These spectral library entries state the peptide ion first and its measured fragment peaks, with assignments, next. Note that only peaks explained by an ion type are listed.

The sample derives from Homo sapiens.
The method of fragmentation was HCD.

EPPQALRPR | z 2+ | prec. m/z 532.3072
112.088,"7"[immonium R-NH3] 157.110,"15"[y1-H2O]
158.093,"8"[y1-NH3] 175.120,"49"[y1]
199.109,"34"[a2] 209.093,"24"[b2-H2O]
226.120,"41"[int(PQ)] 227.104,"16"[b2]
254.163,"6"[y2-H2O] 255.147,"10"[y2-NH3]
272.173,"46"[y2] 297.158,"18"[int(PQA)]
306.146,"14"[b3-H2O] 323.173,"7"[int(PPQ)]
410.745,"8"[y7-NH3 2+] 411.248,"21"[y3-NH3]
419.260,"31"[y7 2+] 434.206,"11"[b4-H2O]
459.274,"14"[y8-NH3 2+] 467.786,"100"[y8 2+]
505.244,"22"[b5-H2O] 523.302,"62"[prec-H2O 2+]
524.337,"20"[y4-NH3] 541.357,"10"[y4]
566.346,"6"[int(PQALR)] 595.372,"30"[y5-NH3]
612.401,"15"[y5] 663.401,"9"[int(PPQALR)]
723.429,"18"[y6-NH3] 740.460,"15"[y6]
774.430,"14"[b7-H2O] 820.485,"27"[y7-NH3]
837.510,"40"[y7] 889.497,"8"[b8]
Chance of being right: 0.99

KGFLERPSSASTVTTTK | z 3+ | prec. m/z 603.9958
120.081,"7"[immonium F] 129.102,"89"[y1-H2O]
130.086,"19"[y1-NH3] 131.082,"3"[int(SA-CO)]
147.113,"26"[y1] 159.076,"3"[int(SA)]
169.097,"9"[b2-NH3] 185.092,"14"[int(PS)]
186.124,"6"[b2] 230.150,"12"[y2-H2O]
248.160,"30"[y2] 315.182,"7"[b3-H2O]
316.166,"8"[b3-NH3] 349.208,"19"[y3]
432.247,"3"[y4-H2O] 450.254,"23"[y4]
549.328,"3"[y5] 597.994,"6"[prec-H2O 3+]
598.322,"20"[prec-NH3 3+] 618.329,"6"[y12 2+]
622.322,"7"[b12-H2O 2+] 622.823,"11"[b12-NH3 2+]
631.330,"7"[b12 2+] 650.374,"6"[y6]
672.361,"7"[b13-NH3 2+] 680.867,"7"[b13 2+]
681.368,"8"[b13 2+ 13C] 682.857,"11"[y13 2+]
714.388,"6"[b6-NH3] 722.886,"6"[b14-NH3 2+]
737.398,"3"[y7] 739.396,"12"[y14 2+]
812.933,"19"[y15 2+] 823.432,"3"[b16-H2O 2+]
823.932,"6"[b16-NH3 2+] 832.436,"7"[b16 2+]
832.938,"9"[y16-NH3 2+] 841.441,"59"[y16 2+]
841.943,"100"[y16 2+ 13C] 1079.564,"11"[y11]
Chance of being right: 0.99

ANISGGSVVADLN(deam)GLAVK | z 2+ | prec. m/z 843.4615
129.103,"45"[y1-H2O] 130.086,"12"[y1-NH3]
147.113,"31"[y1] 158.092,"5"[a2]
169.061,"12"[b2-NH3] 173.129,"14"[int(IS-CO)]
186.087,"100"[b2] 200.140,"10"[int(NI-CO)]
201.123,"25"[int(IS)] 228.134,"11"[int(NI)]
246.181,"9"[y2] 299.171,"22"[b3]
317.219,"13"[y3] 357.178,"10"[int(N(deam)GLA)]
369.175,"9"[b4-NH3] 487.324,"28"[y5]
602.352,"34"[y6] 715.437,"24"[y7]
768.396,"9"[b9-NH3] 830.459,"14"[y8]
901.501,"32"[y9] 1000.571,"36"[y10]
1081.612,"9"[y11-H2O] 1099.627,"9"[y11]
1300.709,"19"[y14] 1387.734,"22"[y15]
Chance of being right: 0.99

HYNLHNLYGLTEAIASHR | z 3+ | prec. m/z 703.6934
110.071,"75"[immonium H] 136.075,"69"[immonium Y]
175.119,"29"[y1] 187.144,"17"[int(LT-CO)]
197.128,"5"[int(LT-H2O)] 200.139,"6"[int(NL-CO)]
203.102,"7"[int(TE-CO)] 213.087,"7"[int(TE-H2O)]
215.138,"8"[int(LT)] 228.133,"6"[int(NL)]
231.096,"10"[int(TE)] 273.134,"11"[a2]
301.128,"17"[b2] 333.159,"18"[b5 2+]
390.182,"100"[b6 2+] 399.208,"12"[y3]
446.723,"47"[b7 2+] 470.245,"25"[y4]
500.260,"5"[a4] 528.254,"24"[b4]
556.767,"32"[b9 2+] 583.333,"20"[y5]
613.307,"9"[b10 2+] 654.367,"31"[y6]
654.822,"8"[b11-H2O 2+] 665.315,"10"[b5]
719.848,"7"[b12-NH3 2+] 728.355,"6"[b12 2+]
763.871,"5"[b13 2+] 783.408,"25"[y7]
866.445,"5"[y8-H2O] 884.457,"39"[y8]
892.445,"8"[b7] 997.530,"6"[y9]
1054.559,"29"[y10] 1217.627,"21"[y11]
Chance of being right: 0.99

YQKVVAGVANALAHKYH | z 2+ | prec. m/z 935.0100
110.071,"47"[immonium H] 136.075,"88"[immonium Y]
143.118,"16"[int(VA-CO)] 156.076,"61"[y1]
171.112,"16"[int(VA)] 257.161,"6"[int(QK)]
266.161,"7"[int(HK)] 275.102,"22"[b2-NH3]
292.128,"99"[b2] 319.139,"39"[y2]
327.239,"6"[int(KVV)] 398.277,"15"[int(KVVA)]
420.223,"35"[b3] 447.236,"19"[y3]
501.281,"19"[b4-H2O] 502.275,"7"[b4-NH3]
519.292,"100"[b4] 584.291,"28"[y4]
618.359,"35"[b5] 655.330,"21"[y5]
689.408,"21"[b6] 768.417,"7"[y6]
789.449,"15"[y15 2+] 857.474,"19"[b16 2+]
953.490,"13"[y8] 1024.538,"36"[y9]
1123.588,"7"[y10] 1180.622,"54"[y11]
1251.662,"64"[y12] 1285.739,"7"[b13]
1350.723,"77"[y13] 1422.799,"7"[b14]
1449.784,"33"[y14] 1550.897,"12"[b15]
1577.897,"6"[y15]
Chance of being right: 0.99